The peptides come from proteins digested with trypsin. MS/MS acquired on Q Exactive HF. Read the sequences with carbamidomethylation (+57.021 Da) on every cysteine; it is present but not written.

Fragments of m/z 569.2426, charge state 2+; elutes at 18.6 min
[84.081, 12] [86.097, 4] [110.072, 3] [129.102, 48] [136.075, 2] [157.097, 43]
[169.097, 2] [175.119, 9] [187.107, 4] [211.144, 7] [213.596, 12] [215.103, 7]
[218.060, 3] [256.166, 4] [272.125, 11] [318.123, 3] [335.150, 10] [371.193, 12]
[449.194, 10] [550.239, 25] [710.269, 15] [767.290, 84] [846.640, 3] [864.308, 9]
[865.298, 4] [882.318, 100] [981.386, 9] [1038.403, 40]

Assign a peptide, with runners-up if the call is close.
VGVN[+0.9840]GCTNCR
Certainty: almost certain, 99%

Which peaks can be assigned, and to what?
a_2: 129.102
b_2: 157.097
y_1: 175.119
internal-VN[+0.9840]-CO: 187.107
internal-VN[+0.9840]: 215.103
internal-GC: 218.060
b_3: 256.166
internal-GVN[+0.9840]: 272.125
y_2-NH3: 318.123
y_2: 335.150
b_4: 371.193
y_3: 449.194
y_4: 550.239
y_5: 710.269
y_6: 767.290
y_7-H2O: 864.308
y_7-NH3: 865.298
y_7: 882.318
y_8: 981.386
y_9: 1038.403

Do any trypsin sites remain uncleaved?
None were missed.